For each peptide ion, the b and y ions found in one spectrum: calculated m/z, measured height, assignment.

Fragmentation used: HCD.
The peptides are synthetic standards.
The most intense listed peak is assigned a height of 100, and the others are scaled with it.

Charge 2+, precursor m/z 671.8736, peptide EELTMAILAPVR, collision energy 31
175.119 36 y1+
259.092 24 b2+
371.240 67 y3+
372.177 3 b3+
442.277 28 y4+
473.224 10 b4+
555.361 62 y5+
668.445 23 y6+
675.302 11 b6+
739.482 100 y7+
870.523 12 y8+
901.470 11 b8+
971.571 46 y9+
972.507 20 b9+
1084.655 21 y10+

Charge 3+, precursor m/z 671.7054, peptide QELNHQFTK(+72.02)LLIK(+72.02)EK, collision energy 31
147.113 100 y1+
258.108 73 b2+
276.155 41 y2+
351.723 15 y5++
371.193 10 b3+
375.680 11 b6++
408.265 24 y6++
449.214 5 b7++
476.271 59 y3+
485.235 19 b4+
508.324 5 y7++
589.356 53 y4+
599.796 8 b9++
622.294 8 b5+
656.338 9 b10++
696.411 13 y10++
702.440 73 y5+
750.353 4 b6+
764.940 4 y11++
815.524 46 y6+
878.504 2 y13++
934.002 24 b14++
998.469 80 b8+
1015.640 30 y7+
1116.688 31 y8+
1263.756 5 y9+

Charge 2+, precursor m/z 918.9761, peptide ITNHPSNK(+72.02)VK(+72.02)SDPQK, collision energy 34
147.113 7 y1+
275.171 8 y2+
372.224 100 y3+
466.241 24 b4+
563.294 69 b5+
574.283 11 y5+
686.359 11 y11++
754.889 13 y12++
774.399 16 y6+
964.485 15 b8+
1063.553 19 b9+
1371.711 74 y11+
1465.728 34 b12+

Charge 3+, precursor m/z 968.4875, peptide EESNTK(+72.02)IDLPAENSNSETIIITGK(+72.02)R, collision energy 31
175.119 29 y1+
259.092 7 b2+
323.698 1 y5++
375.235 10 y2+
380.240 1 y6++
432.257 54 y3+
437.711 2 b7++
495.225 2 b8++
533.304 66 y4+
561.215 9 b5+
600.293 5 b10++
646.388 66 y5+
652.364 1 y11++
757.354 1 b13++
759.472 100 y6+
761.331 9 b6+
872.556 32 y7+
874.415 18 b7+
901.468 23 y16++
958.010 11 y17++
973.604 35 y8+
989.442 20 b8+
1016.453 1 b18++
1102.526 19 b9+
1102.647 16 y9+
1129.537 3 b20++
1189.679 15 y10+
1199.579 1 b10+
1236.603 1 b22++
1270.616 3 b11+
1303.722 16 y11+
1390.754 14 y12+
1399.659 1 b12+
1504.797 12 y13+
1633.839 2 y14+
1704.876 2 y15+

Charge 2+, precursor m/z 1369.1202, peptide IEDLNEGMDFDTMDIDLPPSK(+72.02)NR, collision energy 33
175.119 8 y1+
358.161 11 b3+
673.363 8 y5+
770.416 100 y6+
883.500 29 y7+
998.527 8 y8+
1111.611 11 y9+
1226.638 8 y10+
1458.726 7 y12+

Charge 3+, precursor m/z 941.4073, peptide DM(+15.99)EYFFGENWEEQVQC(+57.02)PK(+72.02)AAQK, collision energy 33
147.113 51 y1+
263.070 48 b2+
346.208 40 y3+
392.112 55 b3+
417.246 37 y4+
555.176 26 b4+
714.414 100 y6+
849.312 14 b6+

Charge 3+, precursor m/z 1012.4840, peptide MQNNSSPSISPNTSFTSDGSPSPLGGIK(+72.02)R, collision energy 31
175.119 18 y1+
260.106 16 b2+
374.149 4 b3+
375.235 12 y2+
406.753 24 y7++
450.269 3 y8++
488.192 7 b4+
488.319 1 y3+
498.795 28 y9++
542.311 5 y10++
545.341 13 y4+
575.224 7 b5+
602.362 19 y5+
662.256 19 b6+
715.446 1 y6+
722.376 5 y14++
759.309 1 b7+
812.499 30 y7+
846.341 1 b8+
889.950 1 y17++
899.531 10 y8+
946.971 3 y18++
959.425 12 b9+
995.497 22 y19++
996.584 100 y9+
1039.013 27 y20++
1046.457 7 b10+
1083.616 9 y10+
1140.637 19 y11+
1187.598 20 y23++
1255.664 13 y12+
1257.553 1 b12+
1342.696 18 y13+
1443.744 9 y14+
1590.812 1 y15+
1677.844 1 y16+
1778.892 1 y17+
1989.988 1 y19+

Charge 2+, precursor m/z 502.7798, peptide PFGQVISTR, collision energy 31
175.119 24 y1+
245.128 22 b2+
288.179 1 y5++
302.150 10 b3+
352.208 2 y6++
363.199 10 y3+
430.208 9 b4+
454.253 1 y8++
476.283 13 y4+
529.277 5 b5+
575.351 21 y5+
642.361 3 b6+
703.410 9 y6+
760.431 100 y7+
907.500 39 y8+

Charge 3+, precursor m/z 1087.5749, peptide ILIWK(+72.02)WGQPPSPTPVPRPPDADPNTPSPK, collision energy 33
147.113 5 y1+
227.175 32 b2+
244.166 19 y2+
340.259 9 b3+
428.250 30 y4+
526.339 5 b4+
529.298 5 y5+
726.455 11 b5+
740.394 88 y7+
744.876 4 y14++
842.936 5 y16++
926.458 10 y9+
941.987 5 y18++
985.503 10 y19++
1034.029 18 y20++
1082.555 100 y21++
1175.095 25 y23++
1235.590 5 y12+
1268.135 15 y24++
1488.744 7 y14+

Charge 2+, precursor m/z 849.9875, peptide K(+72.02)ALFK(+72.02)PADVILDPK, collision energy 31
147.113 16 y1+
244.166 100 y2+
272.160 92 b2+
400.232 2 y7++
472.277 5 y4+
484.277 1 y9++
584.335 2 y10++
585.361 1 y5+
728.408 1 b12++
870.493 25 y8+
900.519 2 b7+
967.546 2 y9+
1114.614 2 b9+
1167.662 3 y10+
1427.814 46 y12+
1498.852 9 y13+

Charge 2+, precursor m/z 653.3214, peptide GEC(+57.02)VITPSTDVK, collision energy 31
147.113 38 y1+
187.071 34 b2+
246.181 16 y2+
347.102 93 b3+
361.208 10 y3+
374.198 4 y7++
446.170 20 b4+
462.256 13 y4+
549.288 13 y5+
559.254 10 b5+
560.289 2 y10++
646.341 100 y6+
747.388 73 y7+
860.472 73 y8+
945.435 5 b9+
959.541 32 y9+
1119.571 7 y10+

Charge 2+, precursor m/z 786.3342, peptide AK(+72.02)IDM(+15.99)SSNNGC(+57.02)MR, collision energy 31
175.119 8 y1+
272.160 100 b2+
306.159 4 y2+
385.245 7 b3+
500.271 3 b4+
523.212 7 y4+
594.216 2 y10++
647.307 1 b5+
734.339 2 b6+
750.816 1 y12++
1049.457 1 b9+

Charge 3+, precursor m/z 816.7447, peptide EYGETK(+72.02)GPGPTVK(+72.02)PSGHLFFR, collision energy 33
175.119 56 y1+
293.113 8 b2+
322.187 4 y2+
480.756 7 y8++
580.814 13 y9++
582.340 7 y4+
630.348 6 y10++
729.399 12 y12++
776.420 6 y6+
806.436 12 y14++
834.946 24 y15++
863.452 12 y7+
960.505 100 y8+
990.489 6 b18++
1160.621 35 y9+
1259.690 7 y10+
1360.737 6 y11+
1457.790 6 y12+
1514.811 6 y13+

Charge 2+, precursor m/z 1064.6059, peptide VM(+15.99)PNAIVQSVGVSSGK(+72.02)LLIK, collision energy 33
147.113 23 y1+
247.111 66 b2+
260.197 14 y2+
373.281 25 y3+
486.365 28 y4+
529.244 42 b5+
642.328 42 b6+
686.481 9 y5+
741.396 12 b7+
743.503 17 y6+
830.535 23 y7+
917.567 67 y8+
1016.635 18 y9+
1073.656 100 y10+
1172.725 27 y11+
1259.757 62 y12+
1387.816 41 y13+
1486.884 44 y14+
1599.968 9 y15+